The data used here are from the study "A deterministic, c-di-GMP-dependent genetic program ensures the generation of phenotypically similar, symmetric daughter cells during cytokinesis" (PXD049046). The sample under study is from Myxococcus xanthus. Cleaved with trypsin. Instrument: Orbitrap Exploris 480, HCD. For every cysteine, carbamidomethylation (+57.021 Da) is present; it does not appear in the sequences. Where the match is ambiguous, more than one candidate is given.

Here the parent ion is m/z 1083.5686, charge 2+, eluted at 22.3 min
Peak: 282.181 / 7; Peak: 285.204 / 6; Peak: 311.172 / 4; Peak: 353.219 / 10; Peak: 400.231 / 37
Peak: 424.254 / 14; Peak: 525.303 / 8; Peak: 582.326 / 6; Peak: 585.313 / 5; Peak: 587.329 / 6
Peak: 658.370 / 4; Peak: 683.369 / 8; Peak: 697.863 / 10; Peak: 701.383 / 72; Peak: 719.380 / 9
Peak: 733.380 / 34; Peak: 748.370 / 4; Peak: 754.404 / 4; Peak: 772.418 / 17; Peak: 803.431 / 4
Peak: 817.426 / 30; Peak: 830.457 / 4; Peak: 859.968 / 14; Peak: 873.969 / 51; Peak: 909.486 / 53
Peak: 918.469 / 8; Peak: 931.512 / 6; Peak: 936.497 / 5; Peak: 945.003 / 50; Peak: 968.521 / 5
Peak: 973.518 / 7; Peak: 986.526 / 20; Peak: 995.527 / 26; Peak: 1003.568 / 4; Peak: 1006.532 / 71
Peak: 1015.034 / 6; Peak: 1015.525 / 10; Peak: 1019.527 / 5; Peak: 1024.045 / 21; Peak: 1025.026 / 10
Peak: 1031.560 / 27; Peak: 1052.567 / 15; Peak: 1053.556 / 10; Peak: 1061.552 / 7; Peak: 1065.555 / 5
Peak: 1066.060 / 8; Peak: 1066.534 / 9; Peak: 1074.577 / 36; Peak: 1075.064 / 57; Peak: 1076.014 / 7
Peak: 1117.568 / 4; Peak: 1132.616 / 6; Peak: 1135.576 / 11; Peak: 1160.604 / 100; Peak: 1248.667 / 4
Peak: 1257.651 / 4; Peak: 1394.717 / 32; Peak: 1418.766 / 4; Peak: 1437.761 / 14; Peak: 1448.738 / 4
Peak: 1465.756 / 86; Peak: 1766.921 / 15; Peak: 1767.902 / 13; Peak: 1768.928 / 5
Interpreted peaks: PAI internal (282.181), b2 (285.204), APAI internal (353.219), b3 (400.231), PAIAA internal (424.254), PAIAAT internal (525.303), b5 (585.313), PHAPAI internal (587.329), y8-H2O (683.369), b12++ (697.863), y8 (701.383), b13++ (733.380), b6 (748.370), y9-H2O (754.404), y9 (772.418), b15++ (817.426), b16++ (873.969), y10 (909.486), b8 (918.469), b18-NH3++ (936.497), b18++ (945.003), b19-H2O++ (986.526), b19++ (995.527), a9 (1003.568), y11 (1006.532), b20-H2O++ (1015.034), b20-NH3++ (1015.525), b20++ (1024.045), b9 (1031.560), precursor-NH3++ (1075.064), y12-H2O (1117.568), a10 (1132.616), y12 (1135.576), b10 (1160.604), y13 (1248.667), b11 (1257.651), b12 (1394.717), y15 (1418.766), a13 (1437.761), b13-NH3 (1448.738), b13 (1465.756), y18 (1766.921)
Top hit: RKDGQYGLIEPHAPAIAATGT
Reliability: 0.99
Modified residues: none; Elemental formula: C95H152N28O30; Precursor mass error: -0.1 ppm; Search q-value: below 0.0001; Precursor neutral mass: 2165.123 Da; Order not shown by the fragments: R1-K2, G4-Q5, G7-L8, P14-A15